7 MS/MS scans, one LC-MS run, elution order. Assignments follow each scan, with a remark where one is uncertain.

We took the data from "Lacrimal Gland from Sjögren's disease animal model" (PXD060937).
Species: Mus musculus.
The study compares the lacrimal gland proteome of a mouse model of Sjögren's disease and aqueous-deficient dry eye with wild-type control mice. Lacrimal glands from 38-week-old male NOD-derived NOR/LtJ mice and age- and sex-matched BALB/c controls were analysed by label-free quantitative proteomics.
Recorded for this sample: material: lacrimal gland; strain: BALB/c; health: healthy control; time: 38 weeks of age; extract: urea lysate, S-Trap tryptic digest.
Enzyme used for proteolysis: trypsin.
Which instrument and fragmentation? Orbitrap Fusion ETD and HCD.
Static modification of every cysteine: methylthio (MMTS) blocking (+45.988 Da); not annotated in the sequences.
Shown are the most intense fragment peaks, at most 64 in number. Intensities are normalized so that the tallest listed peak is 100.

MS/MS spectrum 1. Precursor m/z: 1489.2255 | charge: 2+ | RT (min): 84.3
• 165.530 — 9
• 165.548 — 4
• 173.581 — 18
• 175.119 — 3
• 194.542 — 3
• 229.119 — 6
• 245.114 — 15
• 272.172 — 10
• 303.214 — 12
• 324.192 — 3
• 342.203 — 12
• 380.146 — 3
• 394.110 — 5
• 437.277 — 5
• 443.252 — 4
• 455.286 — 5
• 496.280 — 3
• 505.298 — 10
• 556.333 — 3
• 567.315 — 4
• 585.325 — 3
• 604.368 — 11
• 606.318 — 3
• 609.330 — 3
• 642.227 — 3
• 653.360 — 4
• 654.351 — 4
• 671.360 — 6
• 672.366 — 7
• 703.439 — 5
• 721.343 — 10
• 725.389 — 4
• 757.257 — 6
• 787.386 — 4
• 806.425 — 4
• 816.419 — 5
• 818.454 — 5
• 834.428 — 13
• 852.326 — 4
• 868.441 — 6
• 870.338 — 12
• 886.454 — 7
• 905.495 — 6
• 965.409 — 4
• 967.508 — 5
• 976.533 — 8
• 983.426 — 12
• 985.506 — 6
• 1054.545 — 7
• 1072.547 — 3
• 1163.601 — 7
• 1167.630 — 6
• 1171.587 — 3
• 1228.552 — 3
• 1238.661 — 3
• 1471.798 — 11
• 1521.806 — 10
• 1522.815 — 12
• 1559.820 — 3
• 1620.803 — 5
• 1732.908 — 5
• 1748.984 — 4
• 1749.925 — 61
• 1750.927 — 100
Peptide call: DATLLLWYWNGKSSGIGDNPGGETATPR isolated at M+1
Chance of being right: 35%
Other possibilities: CAPRISPAPSDSSPGELFAGGPGSPPRAPR [10%]
Precursor neutral mass: 2976.436 Da (M+1 peak)
Ion assignments, taking the likeliest candidate: 175.119: y(1), 272.172: y(2), 496.280: b(5)-H2O, 976.533: b(8)

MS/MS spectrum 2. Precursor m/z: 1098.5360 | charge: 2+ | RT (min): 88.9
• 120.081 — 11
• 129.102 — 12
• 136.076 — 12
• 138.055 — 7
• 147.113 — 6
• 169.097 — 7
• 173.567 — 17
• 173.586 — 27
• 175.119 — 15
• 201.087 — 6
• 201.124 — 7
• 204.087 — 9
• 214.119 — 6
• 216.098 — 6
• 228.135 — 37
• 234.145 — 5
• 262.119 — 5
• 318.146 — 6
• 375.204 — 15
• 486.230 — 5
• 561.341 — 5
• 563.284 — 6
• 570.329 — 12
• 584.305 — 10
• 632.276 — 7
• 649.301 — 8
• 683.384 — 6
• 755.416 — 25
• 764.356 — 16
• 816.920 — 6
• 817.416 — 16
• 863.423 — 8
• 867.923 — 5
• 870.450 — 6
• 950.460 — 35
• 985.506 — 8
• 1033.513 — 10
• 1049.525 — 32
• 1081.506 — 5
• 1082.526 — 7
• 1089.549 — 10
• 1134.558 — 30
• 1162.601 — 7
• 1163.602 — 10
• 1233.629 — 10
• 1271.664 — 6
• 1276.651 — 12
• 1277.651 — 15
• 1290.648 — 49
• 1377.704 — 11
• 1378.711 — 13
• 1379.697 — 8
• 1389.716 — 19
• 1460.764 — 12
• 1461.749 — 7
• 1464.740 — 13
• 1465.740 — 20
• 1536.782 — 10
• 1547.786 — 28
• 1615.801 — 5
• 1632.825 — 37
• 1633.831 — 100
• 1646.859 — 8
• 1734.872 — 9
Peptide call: LNFSTPASTNIVSVCQAAGLR isolated at M+1
Chance of being right: 70%
Other possibilities: none close
Precursor neutral mass: 2195.057 Da (M+1 peak)
Ion assignments: 120.081: immonium F, 175.119: y(1), 228.135: b(2), 375.204: b(3), 563.284: b(5), 584.305: int(PASTNI), 764.356: y(7), 816.920: y(16)^2, 817.416: y(16)^2+i, 863.423: y(8), 950.460: y(9), 1049.525: y(10), 1089.549: parent-NH3^2, 1162.601: y(11), 1163.602: y(11)+i, 1276.651: y(12), 1277.651: y(12)+i, 1377.704: y(13), 1378.711: y(13)+i, 1464.740: y(14), 1465.740: y(14)+i, 1615.801: y(16)-NH3, 1632.825: y(16), 1633.831: y(16)+i

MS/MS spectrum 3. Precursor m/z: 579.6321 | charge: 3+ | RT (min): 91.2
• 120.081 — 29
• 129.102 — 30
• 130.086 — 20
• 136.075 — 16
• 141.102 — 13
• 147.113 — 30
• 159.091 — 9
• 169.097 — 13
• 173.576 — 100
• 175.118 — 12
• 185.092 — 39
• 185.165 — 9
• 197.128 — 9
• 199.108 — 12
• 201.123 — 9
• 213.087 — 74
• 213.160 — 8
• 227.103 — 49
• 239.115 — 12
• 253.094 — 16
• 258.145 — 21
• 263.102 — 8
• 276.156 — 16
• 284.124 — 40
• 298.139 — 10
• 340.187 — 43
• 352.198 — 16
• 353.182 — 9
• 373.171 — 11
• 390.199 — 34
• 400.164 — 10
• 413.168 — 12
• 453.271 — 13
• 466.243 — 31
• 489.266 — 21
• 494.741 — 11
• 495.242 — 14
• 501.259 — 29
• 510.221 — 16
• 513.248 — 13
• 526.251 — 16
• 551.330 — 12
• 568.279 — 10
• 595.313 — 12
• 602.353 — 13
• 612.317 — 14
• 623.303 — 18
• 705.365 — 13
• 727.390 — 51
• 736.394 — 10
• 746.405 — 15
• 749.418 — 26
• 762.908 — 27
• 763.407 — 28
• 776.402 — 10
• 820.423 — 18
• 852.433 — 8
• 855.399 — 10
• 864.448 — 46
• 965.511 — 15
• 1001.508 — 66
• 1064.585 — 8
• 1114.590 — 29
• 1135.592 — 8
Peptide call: PDAPELIHDFLVNEK
Chance of being right: 99%
Other possibilities: none close
Monoisotopic mass: 1735.8781 Da | Backbone bonds with an ion: 13 of 14 | Protein's organism: Mus musculus | Precursor neutral mass: 1735.874 Da | Stretches of unproven order: P4-E5
Ion assignments: 120.081: immonium F, 129.102: y(1)-H2O, 130.086: y(1)-NH3, 141.102: int(AP-CO), 147.113: y(1), 169.097: int(AP), 185.092: a(2), 185.165: int(LV-CO), 199.108: int(PE-CO), 213.087: b(2), 213.160: int(LV), 227.103: int(PE), 253.094: int(HD), 258.145: y(2)-H2O, 263.102: int(DF), 276.156: y(2), 284.124: b(3), 298.139: int(APE), 340.187: int(PEL), 373.171: y(3)-NH3, 390.199: y(3), 400.164: int(HDF), 413.168: int(DAPE), 453.271: int(PELI), 489.266: y(4), 494.741: b(9)^2, 501.259: y(8)^2, 510.221: b(5), 513.248: int(IHDF), 568.279: b(10)^2, 595.313: a(6), 602.353: y(5), 623.303: b(6), 727.390: y(12)^2, 736.394: b(7), 749.418: y(6), 762.908: y(13)^2, 763.407: y(13)^2+i, 820.423: y(14)^2, 864.448: y(7), 1001.508: y(8), 1114.590: y(9)

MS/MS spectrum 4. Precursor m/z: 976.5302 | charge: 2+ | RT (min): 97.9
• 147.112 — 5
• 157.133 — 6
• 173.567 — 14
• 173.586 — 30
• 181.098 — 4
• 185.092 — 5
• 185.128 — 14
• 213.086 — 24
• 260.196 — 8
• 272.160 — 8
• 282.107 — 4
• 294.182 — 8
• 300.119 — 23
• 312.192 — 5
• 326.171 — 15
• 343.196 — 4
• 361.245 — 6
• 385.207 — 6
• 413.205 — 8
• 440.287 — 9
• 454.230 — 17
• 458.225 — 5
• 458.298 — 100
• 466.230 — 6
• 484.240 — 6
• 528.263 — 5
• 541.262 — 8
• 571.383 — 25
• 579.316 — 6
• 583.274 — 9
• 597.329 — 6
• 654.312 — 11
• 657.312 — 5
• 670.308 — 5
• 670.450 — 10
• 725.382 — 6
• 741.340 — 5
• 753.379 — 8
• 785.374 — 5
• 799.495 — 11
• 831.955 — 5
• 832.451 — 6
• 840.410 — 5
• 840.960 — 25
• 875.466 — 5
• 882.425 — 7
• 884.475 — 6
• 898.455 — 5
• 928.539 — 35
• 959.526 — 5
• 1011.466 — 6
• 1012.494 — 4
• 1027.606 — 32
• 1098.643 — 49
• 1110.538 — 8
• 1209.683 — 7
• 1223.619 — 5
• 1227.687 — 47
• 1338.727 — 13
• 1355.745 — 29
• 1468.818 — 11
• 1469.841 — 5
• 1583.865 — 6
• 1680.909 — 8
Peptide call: LASPDLQEAVEEVLPTLK
Chance of being right: 99%
Other possibilities: none close
Monoisotopic mass: 1951.0514 Da | Backbone bonds with an ion: 16 of 17 | Protein's organism: Mus musculus | Precursor neutral mass: 1951.046 Da | Stretches of unproven order: L1-A2
Ion assignments: 147.112: y(1), 157.133: a(2), 185.092: int(SP), 185.128: b(2), 213.086: int(PD), 260.196: y(2), 272.160: b(3), 282.107: int(SPD-H2O), 294.182: int(LPT-H2O), 300.119: int(SPD), 312.192: int(LPT), 326.171: int(PDL), 361.245: y(3), 413.205: int(SPDL), 440.287: y(4)-H2O, 454.230: int(PDLQ), 458.298: y(4), 466.230: b(5)-H2O, 484.240: b(5), 571.383: y(5), 579.316: b(6)-H2O, 583.274: int(PDLQE), 597.329: b(6), 654.312: int(PDLQEA), 670.450: y(6), 725.382: b(7), 799.495: y(7), 831.955: y(15)-H2O^2, 832.451: y(15)-NH3^2, 840.960: y(15)^2, 875.466: y(16)-H2O^2, 884.475: y(16)^2, 928.539: y(8), 1027.606: y(9), 1098.643: y(10), 1209.683: y(11)-H2O, 1227.687: y(11), 1338.727: y(12)-NH3, 1355.745: y(12), 1468.818: y(13), 1583.865: y(14), 1680.909: y(15)

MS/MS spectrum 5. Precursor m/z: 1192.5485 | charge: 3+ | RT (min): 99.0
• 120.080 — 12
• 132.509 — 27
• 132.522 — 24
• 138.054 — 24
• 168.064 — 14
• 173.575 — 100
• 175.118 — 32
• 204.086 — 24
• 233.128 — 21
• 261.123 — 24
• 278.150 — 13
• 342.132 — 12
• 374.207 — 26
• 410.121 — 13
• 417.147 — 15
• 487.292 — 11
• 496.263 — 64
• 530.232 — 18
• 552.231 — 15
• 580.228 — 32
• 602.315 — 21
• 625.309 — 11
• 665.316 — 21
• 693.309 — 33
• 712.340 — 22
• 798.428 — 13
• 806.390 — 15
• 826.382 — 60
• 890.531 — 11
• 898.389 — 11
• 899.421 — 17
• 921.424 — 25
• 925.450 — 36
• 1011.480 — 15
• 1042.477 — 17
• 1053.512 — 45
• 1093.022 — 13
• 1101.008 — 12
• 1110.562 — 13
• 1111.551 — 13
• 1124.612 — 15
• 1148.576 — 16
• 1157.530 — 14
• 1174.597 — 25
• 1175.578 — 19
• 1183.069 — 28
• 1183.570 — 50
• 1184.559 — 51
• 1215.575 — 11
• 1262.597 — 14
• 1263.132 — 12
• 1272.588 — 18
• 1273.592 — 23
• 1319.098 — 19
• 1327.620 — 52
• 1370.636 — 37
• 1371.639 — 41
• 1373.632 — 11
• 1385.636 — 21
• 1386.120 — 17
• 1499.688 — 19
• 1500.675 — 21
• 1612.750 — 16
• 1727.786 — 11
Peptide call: LGCPYLLDPEDLGTNSLDIEWMQVNSEPSHR isolated at M+1
Chance of being right: 95%
Other possibilities: none close
Monoisotopic mass: 3573.6214 Da | Backbone bonds with an ion: 16 of 30 | Protein's organism: Mus musculus | Precursor neutral mass: 3574.624 Da (M+1 peak) | Stretches of unproven order: L1-Y5, P9-L17, P28-H30
Ion assignments: 175.118: y(1), 342.132: int(DPE), 374.207: int(PYL), 410.121: int(CPY), 487.292: int(PYLL), 496.263: y(4), 552.231: a(5), 580.228: b(5), 625.309: y(5), 665.316: a(6), 693.309: b(6), 712.340: y(6), 806.390: b(7), 826.382: y(7), 921.424: b(8), 925.450: y(8), 1053.512: y(9), 1184.559: y(10), 1319.098: y(23)-NH3^2, 1327.620: y(23)^2, 1370.636: y(11), 1371.639: y(11)+i, 1499.688: y(12), 1612.750: y(13), 1727.786: y(14)

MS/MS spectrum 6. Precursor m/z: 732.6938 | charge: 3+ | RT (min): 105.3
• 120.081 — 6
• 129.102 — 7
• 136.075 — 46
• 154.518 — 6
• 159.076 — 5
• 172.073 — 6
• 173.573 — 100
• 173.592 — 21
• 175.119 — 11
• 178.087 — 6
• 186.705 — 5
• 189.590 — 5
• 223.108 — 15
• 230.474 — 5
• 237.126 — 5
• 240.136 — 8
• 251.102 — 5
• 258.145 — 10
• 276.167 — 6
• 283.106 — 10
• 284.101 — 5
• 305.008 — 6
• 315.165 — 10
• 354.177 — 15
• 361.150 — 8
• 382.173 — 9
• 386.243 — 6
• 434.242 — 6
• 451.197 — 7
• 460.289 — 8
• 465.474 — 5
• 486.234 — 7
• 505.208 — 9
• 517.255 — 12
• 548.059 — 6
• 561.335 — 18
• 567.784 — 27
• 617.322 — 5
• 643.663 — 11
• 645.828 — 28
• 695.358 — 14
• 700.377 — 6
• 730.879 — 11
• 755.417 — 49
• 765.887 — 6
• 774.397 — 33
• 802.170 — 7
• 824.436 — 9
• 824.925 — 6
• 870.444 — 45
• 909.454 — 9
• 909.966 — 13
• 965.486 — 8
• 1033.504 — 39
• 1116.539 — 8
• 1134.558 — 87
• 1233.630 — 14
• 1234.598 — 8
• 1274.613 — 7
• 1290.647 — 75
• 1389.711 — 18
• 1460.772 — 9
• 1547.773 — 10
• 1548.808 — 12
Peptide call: ETFSPGQKPGNSGISMM(ox)QKR
Chance of being right: 20%
Other possibilities: FKVDSSGEIVELAKGGCPWK [5%]
Precursor neutral mass: 2195.060 Da
Ion assignments, taking the likeliest candidate: 120.081: immonium F, 175.119: y(1), 909.454: y(7), 909.966: y(17)^2

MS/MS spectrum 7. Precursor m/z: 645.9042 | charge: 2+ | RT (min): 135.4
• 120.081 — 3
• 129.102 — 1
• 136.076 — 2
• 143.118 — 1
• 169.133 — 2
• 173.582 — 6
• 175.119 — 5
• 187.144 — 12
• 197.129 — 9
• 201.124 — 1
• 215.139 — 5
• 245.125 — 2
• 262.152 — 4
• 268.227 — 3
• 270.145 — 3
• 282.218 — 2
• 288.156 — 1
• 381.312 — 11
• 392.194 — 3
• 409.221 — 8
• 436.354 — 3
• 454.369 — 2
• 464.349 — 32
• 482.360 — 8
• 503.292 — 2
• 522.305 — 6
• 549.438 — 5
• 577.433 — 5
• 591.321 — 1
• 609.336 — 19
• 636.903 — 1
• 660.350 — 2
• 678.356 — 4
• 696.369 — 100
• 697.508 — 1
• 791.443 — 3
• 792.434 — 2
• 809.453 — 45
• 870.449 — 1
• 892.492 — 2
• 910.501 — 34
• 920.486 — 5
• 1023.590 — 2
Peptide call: (myr)-GLTISSLFSR
Chance of being right: 90%
Other possibilities: none close
Monoisotopic mass: 1289.7959 Da | Backbone bonds with an ion: 9 of 9 | Protein's organism: Mus musculus | Precursor neutral mass: 1289.794 Da | Stretches of unproven order: none
Ion assignments: 120.081: immonium F, 175.119: y(1), 187.144: int(LT-CO), 197.129: int(LT-H2O), 201.124: int(IS), 215.139: int(LT), 245.125: y(2)-NH3, 262.152: y(2), 268.227: b(1), 270.145: int(ISS-H2O), 288.156: int(ISS), 381.312: b(2), 392.194: y(3)-NH3, 409.221: y(3), 454.369: a(3), 464.349: b(3)-H2O, 482.360: b(3), 503.292: y(9)-H2O^2, 522.305: y(4), 577.433: b(4)-H2O, 591.321: y(5)-H2O, 609.336: y(5), 636.903: parent-H2O^2, 678.356: y(6)-H2O, 696.369: y(6), 791.443: y(7)-H2O, 792.434: y(7)-NH3, 809.453: y(7), 892.492: y(8)-H2O, 910.501: y(8), 1023.590: y(9)